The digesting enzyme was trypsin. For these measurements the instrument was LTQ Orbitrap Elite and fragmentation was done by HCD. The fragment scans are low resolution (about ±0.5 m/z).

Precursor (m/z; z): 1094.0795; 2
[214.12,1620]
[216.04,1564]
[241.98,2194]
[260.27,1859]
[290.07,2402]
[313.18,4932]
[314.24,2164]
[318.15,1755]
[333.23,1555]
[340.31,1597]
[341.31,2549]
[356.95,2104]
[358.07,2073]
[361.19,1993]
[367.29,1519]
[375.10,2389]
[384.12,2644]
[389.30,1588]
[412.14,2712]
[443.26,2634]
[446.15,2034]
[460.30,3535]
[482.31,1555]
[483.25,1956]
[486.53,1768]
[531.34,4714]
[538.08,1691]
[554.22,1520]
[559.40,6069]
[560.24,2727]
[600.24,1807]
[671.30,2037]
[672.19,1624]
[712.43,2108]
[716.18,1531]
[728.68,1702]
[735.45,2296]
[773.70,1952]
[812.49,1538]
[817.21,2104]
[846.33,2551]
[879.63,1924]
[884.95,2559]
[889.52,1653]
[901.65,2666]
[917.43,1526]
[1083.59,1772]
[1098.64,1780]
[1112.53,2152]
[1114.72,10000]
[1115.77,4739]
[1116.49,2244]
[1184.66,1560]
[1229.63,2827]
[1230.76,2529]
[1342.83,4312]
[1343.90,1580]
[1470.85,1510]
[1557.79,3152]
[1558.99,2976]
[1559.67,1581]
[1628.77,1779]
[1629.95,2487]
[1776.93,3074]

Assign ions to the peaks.
y2: 260.27
y3: 375.10
y4: 446.15
y10: 1114.72
y11: 1229.63
y12: 1342.83
y13: 1470.85
y14: 1557.79
b4: 341.31
b5: 412.14
a4: 313.18
a6: 531.34
y5 or b6: 559.40
b16 or y15: 1628.77
y10 isotope: 1115.77
y11 isotope: 1230.76
y12 isotope: 1343.90
y14 isotope: 1558.99

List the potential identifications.
  VVAAAFASQLDPTVEELADIK (confidence 99%)

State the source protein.
Anti-sigma F factor (spoIIAB, B8I4W8, Ruminiclostridium cellulolyticum), residues 23 to 43.

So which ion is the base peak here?
Ion y10 is the peak at m/z 1114.72: the last 10 residues (PTVEELADIK), charge 1+.

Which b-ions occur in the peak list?
b4 and b5.